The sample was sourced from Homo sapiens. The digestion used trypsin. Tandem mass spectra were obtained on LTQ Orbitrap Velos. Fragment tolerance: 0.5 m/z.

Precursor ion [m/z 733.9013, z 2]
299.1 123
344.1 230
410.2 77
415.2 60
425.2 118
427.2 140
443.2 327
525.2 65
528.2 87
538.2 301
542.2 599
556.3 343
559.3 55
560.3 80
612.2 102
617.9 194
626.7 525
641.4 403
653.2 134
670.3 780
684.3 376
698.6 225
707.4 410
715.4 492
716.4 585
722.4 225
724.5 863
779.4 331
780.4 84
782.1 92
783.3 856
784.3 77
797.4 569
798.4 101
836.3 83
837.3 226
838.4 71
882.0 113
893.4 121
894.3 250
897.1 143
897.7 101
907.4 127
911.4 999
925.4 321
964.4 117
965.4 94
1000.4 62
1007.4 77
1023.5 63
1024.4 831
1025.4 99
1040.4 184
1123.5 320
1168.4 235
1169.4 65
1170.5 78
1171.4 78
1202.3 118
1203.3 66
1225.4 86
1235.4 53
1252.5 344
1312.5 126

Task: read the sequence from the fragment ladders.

Precursor m/z 733.9013 at 2+ works out to 1465.788 Da neutral mass.

y series (read from the C-terminus; start 19.018, water plus a proton):
y? 299.1: +280.1 = a gap, not read here
y? 427.2: +128.1 = K/Q
y? 542.2: +115.0 = D
y? 670.3: +128.1 = K/Q
y? 783.3: +113.0 = L/I
y? 911.4: +128.1 = K/Q
y? 1024.4: +113.0 = L/I
y? 1123.5: +99.1 = V
y? 1252.5: +129.0 = E
Gap from the last y ion to MH+: 214.3 = a gap that may be D + V, or L/I + T (this step gives no order)

Series: b; read from: N-terminus; start: a proton (1.007):
b? 344.1: +343.1 = a gap, not read here
b? 443.2: +99.1 = V
b? 556.3: +113.1 = L/I
b? 684.3: +128.0 = K/Q
b? 797.4: +113.1 = L/I
b? 925.4: +128.0 = K/Q
b? 1040.4: +115.0 = D
b? 1168.4: +128.0 = K/Q
b? 1225.4: +57.0 = G
b? 1312.5: +87.1 = S
Whole peptide (MH+, less water) minus the last b ion: 136.3 = a gap, not read here

Partial sequence: {214.3}EVL(K/Q)L(K/Q)D(K/Q)GS{136.3}. I and L are not distinguished.

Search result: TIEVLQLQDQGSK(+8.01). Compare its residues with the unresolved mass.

Gap 214.3 -> TI (214.132)
Gap 136.3 -> K(+8.01) (136.109)
Total: 1465.787 Da calculated, 1465.788 Da from the precursor.

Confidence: confident
Fragment matches: 299.1 y3 | 427.2 y4 | 542.2 y5 | 670.3 y6 | 783.3 y7 | 911.4 y8 | 1024.4 y9 | 1123.5 y10 | 1252.5 y11 | 626.7 y11 2+ | 344.1 b3 | 443.2 b4 | 556.3 b5 | 684.3 b6 | 797.4 b7 | 925.4 b8 | 1040.4 b9 | 1168.4 b10 | 1225.4 b11 | 1312.5 b12 | 410.2 y4-NH3 | 525.2 y5-NH3 | 653.2 y6-NH3 | 893.4 y8-H2O | 894.3 y8-NH3 | 1007.4 y9-NH3 | 1235.4 y11-NH3 | 617.9 y11-H2O 2+ | 425.2 b4-H2O | 538.2 b5-H2O | 779.4 b7-H2O | 907.4 b8-H2O | 1023.5 b9-NH3 | 415.2 a4 | 528.2 a5 | 724.5 prec-H2O 2+ | 784.3 y7 iso1 | 798.4 b7 iso1 | 1025.4 y9 iso1 | 1169.4 b10 iso1